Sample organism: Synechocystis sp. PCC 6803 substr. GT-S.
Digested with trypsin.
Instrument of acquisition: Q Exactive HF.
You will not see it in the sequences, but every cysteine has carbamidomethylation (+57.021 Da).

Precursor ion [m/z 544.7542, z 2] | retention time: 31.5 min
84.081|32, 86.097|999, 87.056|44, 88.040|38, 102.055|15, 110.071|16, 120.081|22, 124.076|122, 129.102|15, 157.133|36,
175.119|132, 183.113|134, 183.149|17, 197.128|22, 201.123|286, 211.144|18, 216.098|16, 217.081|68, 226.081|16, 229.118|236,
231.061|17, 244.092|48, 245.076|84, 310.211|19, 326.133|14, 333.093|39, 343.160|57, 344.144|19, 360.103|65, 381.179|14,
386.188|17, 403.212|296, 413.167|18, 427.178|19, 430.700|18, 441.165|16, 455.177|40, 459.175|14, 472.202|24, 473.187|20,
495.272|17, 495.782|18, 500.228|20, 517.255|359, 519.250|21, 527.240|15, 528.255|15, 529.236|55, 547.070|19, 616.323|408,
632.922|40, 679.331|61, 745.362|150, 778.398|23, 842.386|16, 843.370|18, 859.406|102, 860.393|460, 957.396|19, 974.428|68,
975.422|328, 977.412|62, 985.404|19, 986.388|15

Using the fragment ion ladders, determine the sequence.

A precursor at m/z 544.7542 with charge 2+ means a neutral mass of 1087.494 Da.

Starting from water plus a proton (19.018), the y series reads from the C-terminus:
y1 175.119: +156.101 = R
y3 403.212: +228.093 = possibly D + L/I, or E + V, or M + P, or N + N (order not shown)
y4 517.255: +114.043 = N
y5 616.323: +99.068 = V
y6 745.362: +129.039 = E
y7 860.393: +115.031 = perhaps D
y8 975.422: +115.029 = D
What is left from the last y ion to MH+: 113.08 = L/I

The b ladder begins at 1.007 (a proton) and is read from the N-terminus:
b2 229.118: +228.111 = possibly D + L/I, or E + V, or M + P (order not shown)
b3 344.144: +115.026 = perhaps D
b4 473.187: +129.043 = E

Result: LD[gap 115.026]EVN[gap 228.093]R, incomplete where a mass is shown. Read L as L or I.

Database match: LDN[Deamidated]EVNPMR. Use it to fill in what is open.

N[Deamidated] accounts for the 115.026 gap (calc. 115.027).
PM accounts for the 228.093 gap (calc. 228.093).
Whole peptide: calculated 1087.497 Da, measured 1087.494.

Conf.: very strong, 99%
Peak annotations:
86.097	immonium L/I
87.056	immonium N
88.040	immonium D
102.055	immonium E
175.119	y1
201.123	a2
217.081	internal-N[Deamidated]E-CO
229.118	b2
231.061	internal-DN[Deamidated]
245.076	internal-N[Deamidated]E
326.133	b3-H2O
343.160	internal-EVN
344.144	b3
360.103	internal-DN[Deamidated]E
386.188	y3-NH3
403.212	y3
430.700	y7²⁺
455.177	b4-H2O
459.175	internal-DN[Deamidated]EV
473.187	b4
500.228	y4-NH3
517.255	y4
616.323	y5
745.362	y6
842.386	y7-H2O
843.370	y7-NH3
860.393	y7
975.422	y8